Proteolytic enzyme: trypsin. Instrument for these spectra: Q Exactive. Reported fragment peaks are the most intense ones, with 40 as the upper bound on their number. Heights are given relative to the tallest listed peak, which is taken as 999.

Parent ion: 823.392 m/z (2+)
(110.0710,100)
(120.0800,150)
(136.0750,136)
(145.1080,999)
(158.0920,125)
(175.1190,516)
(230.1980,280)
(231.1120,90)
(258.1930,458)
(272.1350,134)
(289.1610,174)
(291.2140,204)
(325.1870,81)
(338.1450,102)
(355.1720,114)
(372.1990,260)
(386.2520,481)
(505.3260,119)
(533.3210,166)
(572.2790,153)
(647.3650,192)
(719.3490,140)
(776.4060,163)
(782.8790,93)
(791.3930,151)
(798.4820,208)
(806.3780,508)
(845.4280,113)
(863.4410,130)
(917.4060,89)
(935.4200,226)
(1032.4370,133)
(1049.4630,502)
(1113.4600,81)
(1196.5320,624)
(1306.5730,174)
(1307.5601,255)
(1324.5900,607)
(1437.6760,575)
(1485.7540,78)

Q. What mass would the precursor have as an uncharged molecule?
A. Multiplying (m/z − 1.00728) by 2 gives a neutral mass of 1644.769 Da.

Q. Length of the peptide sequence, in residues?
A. 12 residues.

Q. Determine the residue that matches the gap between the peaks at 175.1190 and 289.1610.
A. The gap amounts to 114.0420; the matching residue is asparagine (N) at residue mass 114.0429.

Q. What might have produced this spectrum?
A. (itraq4)-IQFNESFAEM(ox)NR
How sure: very strong
Other possibilities: none found

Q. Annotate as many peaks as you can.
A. 175.1190: y1, 289.1610: y2, 1113.4600: y9, 258.1930: b1, 386.2520: b2, 533.3210: b3, 647.3650: b4, 776.4060: b5, 863.4410: b6, 158.0920: y1-17, 272.1350: y2-17, 372.1990: y3-64, 572.2790: y5-64, 719.3490: y6-64, 806.3780: y7-64, 935.4200: y8-64, 1049.4630: y9-64, 1196.5320: y10-64, 1324.5900: y11-64, 845.4280: b6-18, 230.1980: a1, 505.3260: a3, 791.3930: parent-64^2, 120.0800: imm. F, 145.1080: whole tag

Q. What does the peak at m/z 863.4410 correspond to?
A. The ion b6 gives the peak at m/z 863.4410; it corresponds to the first 6 residues (IQFNES), charge 1+.

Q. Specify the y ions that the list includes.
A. y1, y2 and y9.

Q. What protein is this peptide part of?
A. Cytochrome c oxidase subunit 4 isoform 1, mitochondrial (Cox4i1, P19783), residues 84 to 95.